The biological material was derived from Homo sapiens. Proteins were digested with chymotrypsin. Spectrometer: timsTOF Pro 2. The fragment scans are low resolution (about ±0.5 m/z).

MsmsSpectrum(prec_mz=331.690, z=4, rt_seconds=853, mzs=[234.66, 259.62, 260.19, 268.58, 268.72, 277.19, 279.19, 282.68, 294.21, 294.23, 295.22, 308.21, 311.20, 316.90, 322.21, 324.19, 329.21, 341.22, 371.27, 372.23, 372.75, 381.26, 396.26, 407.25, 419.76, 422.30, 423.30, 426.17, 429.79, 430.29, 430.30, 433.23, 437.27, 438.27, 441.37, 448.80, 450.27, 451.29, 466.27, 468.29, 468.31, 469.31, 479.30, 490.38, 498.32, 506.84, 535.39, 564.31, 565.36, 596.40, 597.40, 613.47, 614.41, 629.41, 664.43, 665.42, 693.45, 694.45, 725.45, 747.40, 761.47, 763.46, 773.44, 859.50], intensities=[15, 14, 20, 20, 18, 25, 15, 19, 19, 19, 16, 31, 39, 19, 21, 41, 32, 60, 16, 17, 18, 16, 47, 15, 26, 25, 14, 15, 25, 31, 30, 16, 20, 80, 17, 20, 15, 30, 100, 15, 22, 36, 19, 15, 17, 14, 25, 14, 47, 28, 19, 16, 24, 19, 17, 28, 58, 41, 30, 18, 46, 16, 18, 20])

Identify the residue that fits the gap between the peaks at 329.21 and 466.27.
The distance between the peaks is 137.06, which fits the residue mass of histidine (H), 137.06.

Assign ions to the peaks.
y2 (294.21) | y3 (422.30) | y4 (535.39) | y5 (664.43) | y6 (761.47) | y6²⁺ (381.26) | y7²⁺ (429.79) | y8²⁺ (498.32) | b3 (329.21) | b4 (466.27) | y2-NH3 (277.19) | b3-H2O (311.20)

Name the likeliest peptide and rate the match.
- (ac)-SKAHPPELKKF [98%]

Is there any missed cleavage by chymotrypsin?
The number of missed sites is 1: after L8.